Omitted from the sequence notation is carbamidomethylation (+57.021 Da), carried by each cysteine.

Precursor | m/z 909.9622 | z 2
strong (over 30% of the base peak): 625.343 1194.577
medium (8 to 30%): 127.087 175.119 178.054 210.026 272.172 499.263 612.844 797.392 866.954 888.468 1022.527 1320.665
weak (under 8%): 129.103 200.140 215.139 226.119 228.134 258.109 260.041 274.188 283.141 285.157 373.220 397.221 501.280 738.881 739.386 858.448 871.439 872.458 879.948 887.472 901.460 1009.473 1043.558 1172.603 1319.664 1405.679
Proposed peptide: VNERPTLPN[Deamidated]GDPNPAAR
Estimated confidence: 0.90
Mods: deamidation on N9
Calculated monoisotopic mass: 1817.9020 Da
Precursor error: +4.3 ppm
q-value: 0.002
Protein's organism: Candidatus Nitrospira
Precursor neutral mass: 1817.910 Da
Stretches of unproven order: V1-E3, P5-L7, P8-N9, G10-D11, P12-N13, P14-A16
Peak annotations: 175.119 -> y1, 625.343 -> y6, 797.392 -> y8, 1009.473 -> y10, 1320.665 -> y13, 738.881 -> y14^2+, 499.263 -> b4, 1022.527 -> b9, 1194.577 -> b11, 1405.679 -> b13, 397.221 -> y4-17, 215.139 -> internal-TL, 283.141 -> internal-NPA, 739.386 -> y14^2+ 13C

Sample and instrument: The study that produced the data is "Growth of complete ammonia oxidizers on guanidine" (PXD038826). The biological material was derived from Candidatus Nitrospira inopinata. Digestion: trypsin. Acquisition details: instrument Q Exactive HF, fragmentation HCD.